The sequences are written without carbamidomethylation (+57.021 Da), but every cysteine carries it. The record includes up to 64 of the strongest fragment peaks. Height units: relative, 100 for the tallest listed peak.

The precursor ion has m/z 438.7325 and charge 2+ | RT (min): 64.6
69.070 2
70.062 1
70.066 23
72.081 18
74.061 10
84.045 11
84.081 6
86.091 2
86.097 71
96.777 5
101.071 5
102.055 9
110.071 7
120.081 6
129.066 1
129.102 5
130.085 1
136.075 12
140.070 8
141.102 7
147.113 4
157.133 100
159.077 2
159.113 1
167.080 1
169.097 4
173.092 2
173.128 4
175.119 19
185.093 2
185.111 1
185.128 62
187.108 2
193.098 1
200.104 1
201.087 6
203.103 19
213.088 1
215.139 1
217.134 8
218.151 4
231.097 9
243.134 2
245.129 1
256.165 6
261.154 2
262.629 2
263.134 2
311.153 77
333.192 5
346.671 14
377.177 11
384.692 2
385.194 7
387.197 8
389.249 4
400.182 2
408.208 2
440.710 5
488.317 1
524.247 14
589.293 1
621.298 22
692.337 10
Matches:
#1 AIAPFSDR	0.98
Mods: none
Calculated monoisotopic mass: 875.4501 Da
Error: +0.4 ppm
Share of listed intensity explained: 69%
Bond coverage: 5 of 7
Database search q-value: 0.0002
Protein's organism: Escherichia coli
Precursor neutral mass: 875.450 Da
Order not fixed by the main ion series: A1-I2, S6-D7
Peak identities:
| m/z | ion |
|---|---|
| 175.119 | y1 |
| 377.177 | y3 |
| 524.247 | y4 |
| 262.629 | y4^2+ |
| 621.298 | y5 |
| 311.153 | y5^2+ |
| 692.337 | y6 |
| 346.671 | y6^2+ |
| 185.128 | b2 |
| 256.165 | b3 |
| 157.133 | a2 |
| 141.102 | internal AP-CO |
| 169.097 | internal AP |
| 217.134 | internal PF-CO |
| 245.129 | internal PF |
| 70.066 | imm(P) |
| 86.097 | imm(L/I) |
| 120.081 | imm(F) |

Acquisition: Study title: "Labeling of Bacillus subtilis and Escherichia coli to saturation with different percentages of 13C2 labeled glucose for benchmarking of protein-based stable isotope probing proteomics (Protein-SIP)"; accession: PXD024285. Species in the dataset: Escherichia coli and Bacillus subtilis subsp. subtilis 6051-HGW. Sample details: strain: K12; material: cells; medium: M9 minimal medium with glucose; treatment: glucose-2-13C labeling; dose: 0% 13C2 glucose (natural abundance). Proteins were digested with trypsin. Mass spectrometer: Q Exactive Plus. Fragmentation method: HCD.